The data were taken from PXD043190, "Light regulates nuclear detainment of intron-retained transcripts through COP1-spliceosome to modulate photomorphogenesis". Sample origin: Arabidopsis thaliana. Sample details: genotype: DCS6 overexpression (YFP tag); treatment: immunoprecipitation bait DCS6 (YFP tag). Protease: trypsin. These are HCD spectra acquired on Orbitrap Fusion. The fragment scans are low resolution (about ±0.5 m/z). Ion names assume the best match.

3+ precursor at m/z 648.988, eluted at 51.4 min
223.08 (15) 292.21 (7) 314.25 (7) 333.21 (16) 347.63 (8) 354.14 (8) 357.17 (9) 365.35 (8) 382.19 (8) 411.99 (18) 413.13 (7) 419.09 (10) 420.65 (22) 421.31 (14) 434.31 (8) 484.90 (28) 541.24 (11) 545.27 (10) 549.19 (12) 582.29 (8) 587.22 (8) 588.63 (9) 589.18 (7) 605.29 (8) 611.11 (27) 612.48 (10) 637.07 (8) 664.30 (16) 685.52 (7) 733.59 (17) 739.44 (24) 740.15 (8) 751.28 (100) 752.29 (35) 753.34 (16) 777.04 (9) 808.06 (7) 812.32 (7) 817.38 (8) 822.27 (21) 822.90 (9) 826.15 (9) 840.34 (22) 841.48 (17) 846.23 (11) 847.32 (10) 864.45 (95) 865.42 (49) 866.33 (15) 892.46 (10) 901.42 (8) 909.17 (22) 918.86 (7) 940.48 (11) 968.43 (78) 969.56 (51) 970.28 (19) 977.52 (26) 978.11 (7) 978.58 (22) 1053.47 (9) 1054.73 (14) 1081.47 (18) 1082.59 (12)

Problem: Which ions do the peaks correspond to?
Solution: {"333.21": "y2 +WK", "434.31": "y3 +T", "549.19": "y4 +D", "664.30": "y5 +D", "751.28": "y6 +S", "864.45": "y7 +I", "977.52": "y8 +I", "909.17": "y15++", "382.19": "b4", "739.44": "b7 +PME", "840.34": "b8 +T", "420.65": "b8++", "968.43": "b9 +Q", "484.90": "b9++", "1081.47": "b10 +I", "541.24": "b10++", "365.35": "b4-NH3", "582.29": "a6", "752.29": "y6 isotope", "865.42": "y7 isotope", "969.56": "b9 isotope", "1082.59": "b10 isotope"}

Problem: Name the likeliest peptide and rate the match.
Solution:
- GAPRPMETQIISDDTWK | 99%

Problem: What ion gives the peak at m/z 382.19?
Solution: m/z 382.19 is b4: the first 4 residues (GAPR), charge 1+.

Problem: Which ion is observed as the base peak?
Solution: m/z 751.28 is identified as y6, representing the last 6 residues (SDDTWK), charge 1+.